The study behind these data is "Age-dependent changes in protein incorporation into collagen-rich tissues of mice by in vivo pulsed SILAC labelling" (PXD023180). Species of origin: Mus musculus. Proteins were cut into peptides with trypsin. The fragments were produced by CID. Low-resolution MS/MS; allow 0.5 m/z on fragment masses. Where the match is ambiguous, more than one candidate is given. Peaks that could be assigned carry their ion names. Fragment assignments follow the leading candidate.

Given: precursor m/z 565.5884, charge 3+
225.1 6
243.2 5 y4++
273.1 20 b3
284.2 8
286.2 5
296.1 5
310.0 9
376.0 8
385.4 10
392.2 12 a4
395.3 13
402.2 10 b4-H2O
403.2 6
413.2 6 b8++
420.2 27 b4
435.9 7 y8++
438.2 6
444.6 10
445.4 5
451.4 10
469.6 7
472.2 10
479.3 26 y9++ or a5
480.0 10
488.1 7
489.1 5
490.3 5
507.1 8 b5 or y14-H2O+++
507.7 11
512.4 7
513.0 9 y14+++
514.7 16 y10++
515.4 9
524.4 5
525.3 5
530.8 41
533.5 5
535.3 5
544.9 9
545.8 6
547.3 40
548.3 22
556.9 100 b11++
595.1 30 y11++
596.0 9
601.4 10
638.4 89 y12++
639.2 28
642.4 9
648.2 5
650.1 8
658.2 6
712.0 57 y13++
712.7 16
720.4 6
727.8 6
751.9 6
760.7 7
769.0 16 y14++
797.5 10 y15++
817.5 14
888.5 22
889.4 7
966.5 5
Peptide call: TGNFSC[Carbamidomethyl]ASAC[Carbamidomethyl]GPRPGR
Reliability: 0.99
Next best: -
Chemical formula: C67H107N25O23S2
Theoretical neutral mass: 1693.7413 Da
Precursor mass error: +1.2 ppm
Backbone bonds with an ion: 9 of 15
Source protein: Keratin type II (Krt83, Q61726)
Location: 23-38
Taxon: Mus musculus
Neutral mass: 1693.743 Da
Order not fixed by the main ion series: A7-S8, A9-G11, R13-R16